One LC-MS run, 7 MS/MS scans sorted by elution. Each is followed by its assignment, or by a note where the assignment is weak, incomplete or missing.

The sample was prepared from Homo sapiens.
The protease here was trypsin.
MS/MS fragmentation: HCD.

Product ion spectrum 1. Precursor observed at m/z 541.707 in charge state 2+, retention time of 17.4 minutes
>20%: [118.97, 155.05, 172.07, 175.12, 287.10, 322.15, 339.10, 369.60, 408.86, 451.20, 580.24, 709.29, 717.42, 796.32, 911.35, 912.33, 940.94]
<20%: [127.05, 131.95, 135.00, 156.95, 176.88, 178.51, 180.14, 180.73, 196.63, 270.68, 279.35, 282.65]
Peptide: GNDSEEEM[Oxidation]R - high
Peak labels: 175.12 y1+, 322.15 y2+, 451.20 y3+, 580.24 y4+, 709.29 y5+, 796.32 y6+, 911.35 y7+, 172.07 b2+, 287.10 b3+, 155.05 b2-NH3+

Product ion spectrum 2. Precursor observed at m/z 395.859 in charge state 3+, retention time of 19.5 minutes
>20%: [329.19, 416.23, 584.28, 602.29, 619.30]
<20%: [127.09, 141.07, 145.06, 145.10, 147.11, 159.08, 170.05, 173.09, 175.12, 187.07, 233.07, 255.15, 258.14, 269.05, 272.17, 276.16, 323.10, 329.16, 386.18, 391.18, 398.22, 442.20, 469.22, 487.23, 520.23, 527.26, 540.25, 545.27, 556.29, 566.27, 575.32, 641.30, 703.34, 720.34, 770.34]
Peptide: GDRGPTGESGPR - high
Peak labels: 175.12 y1+, 272.17 y2+, 329.19 y3+, 416.23 y4+, 545.27 y5+, 602.29 y6+, 703.34 y7+, 329.16 b3+, 386.18 b4+, 584.28 b6+, 641.30 b7+, 770.34 b8+, 255.15 y2-NH3+, 398.22 y4-H2O+, 527.26 y5-H2O+, 566.27 b6-H2O+, 145.06 a2+, 556.29 a6+, 141.07 int(TG-H2O), 159.08 int(TG), 187.07 int(GE)

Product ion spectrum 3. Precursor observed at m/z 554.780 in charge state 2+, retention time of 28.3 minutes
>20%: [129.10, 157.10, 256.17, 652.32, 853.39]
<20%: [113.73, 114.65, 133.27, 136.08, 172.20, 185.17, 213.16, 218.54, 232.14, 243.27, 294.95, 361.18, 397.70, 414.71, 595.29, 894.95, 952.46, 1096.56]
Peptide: [Carbamyl]-LVGGSGPHEGR - high
Peak labels: 232.14 y2+, 361.18 y3+, 595.29 y5+, 652.32 y6+, 853.39 y9+, 952.46 y10+, 157.10 b1+, 256.17 b2+, 129.10 a1+

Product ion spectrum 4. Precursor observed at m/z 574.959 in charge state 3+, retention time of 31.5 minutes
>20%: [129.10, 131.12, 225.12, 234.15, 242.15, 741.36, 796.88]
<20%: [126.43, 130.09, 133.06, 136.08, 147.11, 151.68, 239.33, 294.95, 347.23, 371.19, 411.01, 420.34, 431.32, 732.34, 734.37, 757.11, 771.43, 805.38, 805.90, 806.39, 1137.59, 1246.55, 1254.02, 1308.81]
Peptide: IQENTFKQQ[Deamidated]EEISK - low or IQENTFKQ[Deamidated]QEEISK - low or IQEN[Deamidated]TFKQQEEISK - very low
Peak labels for the first candidate: 147.11 y1+, 234.15 y2+, 347.23 y3+, 734.37 y6+, 1137.59 y9+, 741.36 y12++, 805.38 y13++, 242.15 b2+, 371.19 b3+, 129.10 y1-H2O+, 130.09 y1-NH3+, 732.34 y12-H2O++, 796.88 y13-NH3++, 225.12 b2-NH3+

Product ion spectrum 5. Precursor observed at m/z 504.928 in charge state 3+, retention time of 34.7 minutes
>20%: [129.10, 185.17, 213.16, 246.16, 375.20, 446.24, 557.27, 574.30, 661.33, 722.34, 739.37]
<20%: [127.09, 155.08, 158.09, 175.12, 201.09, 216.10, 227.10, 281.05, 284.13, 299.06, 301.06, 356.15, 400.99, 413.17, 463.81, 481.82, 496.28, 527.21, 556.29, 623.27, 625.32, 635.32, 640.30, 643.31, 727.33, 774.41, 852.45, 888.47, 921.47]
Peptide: IVGPEENLSQAEAR - high
Peak labels: 175.12 y1+, 246.16 y2+, 375.20 y3+, 446.24 y4+, 574.30 y5+, 661.33 y6+, 774.41 y7+, 213.16 b2+, 496.28 b5+, 625.32 b6+, 739.37 b7+, 852.45 b8+, 158.09 y1-NH3+, 556.29 y5-H2O+, 557.27 y5-NH3+, 643.31 y6-H2O+, 722.34 b7-NH3+, 921.47 b9-H2O+, 185.17 a2+, 127.09 int(GP-CO), 155.08 int(GP), 201.09 int(AE), 216.10 int(SQ), 227.10 int(PE), 284.13 int(GPE), 356.15 int(PEE), 413.17 int(GPEE)

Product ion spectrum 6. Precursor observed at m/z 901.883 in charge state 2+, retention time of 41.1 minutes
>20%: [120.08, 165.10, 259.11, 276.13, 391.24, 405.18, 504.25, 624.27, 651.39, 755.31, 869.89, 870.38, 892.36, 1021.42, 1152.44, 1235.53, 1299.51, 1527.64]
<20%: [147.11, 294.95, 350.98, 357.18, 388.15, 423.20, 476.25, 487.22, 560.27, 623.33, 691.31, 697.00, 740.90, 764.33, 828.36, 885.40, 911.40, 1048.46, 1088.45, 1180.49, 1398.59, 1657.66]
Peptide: FQEVFMEHMSNM[Oxidation]EK - high
Peak labels: 147.11 y1+, 423.20 y3+, 624.27 y5+, 755.31 y6+, 892.36 y7+, 1021.42 y8+, 1152.44 y9+, 1299.51 y10+, 1398.59 y11+, 1527.64 y12+, 764.33 y12++, 276.13 b2+, 405.18 b3+, 504.25 b4+, 911.40 b7+, 1048.46 b8+, 560.27 y5-CH4SO+, 691.31 y6-CH4SO+, 1088.45 y9-CH4SO+, 1235.53 y10-CH4SO+, 259.11 b2-NH3+, 388.15 b3-NH3+, 487.22 b4-NH3+, 476.25 a4+, 869.89 parent-CH4SO++, 357.18 int(QEV), 120.08 imm F, 870.38 parent-CH4SO++ iso1

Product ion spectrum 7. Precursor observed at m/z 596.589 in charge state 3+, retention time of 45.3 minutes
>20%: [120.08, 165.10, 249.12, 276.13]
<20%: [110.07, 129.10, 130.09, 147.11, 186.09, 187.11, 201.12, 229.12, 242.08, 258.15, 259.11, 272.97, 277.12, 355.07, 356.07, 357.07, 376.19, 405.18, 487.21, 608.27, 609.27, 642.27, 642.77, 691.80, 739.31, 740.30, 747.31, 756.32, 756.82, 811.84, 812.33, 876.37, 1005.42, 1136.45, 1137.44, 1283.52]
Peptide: FQEVFMEHMSNMEK with an M+1 precursor - fairly high
Peak labels: 147.11 y1+, 608.27 y5+, 739.31 y6+, 876.37 y7+, 1005.42 y8+, 1136.45 y9+, 1283.52 y10+, 642.27 y10++, 691.80 y11++, 276.13 b2+, 405.18 b3+, 129.10 y1-H2O+, 130.09 y1-NH3+, 258.15 y2-H2O+, 259.11 b2-NH3+, 747.31 b12-H2O++, 201.12 int(EV-CO), 229.12 int(EV), 376.19 int(EVF), 110.07 imm H, 120.08 imm F, 642.77 y10++ iso1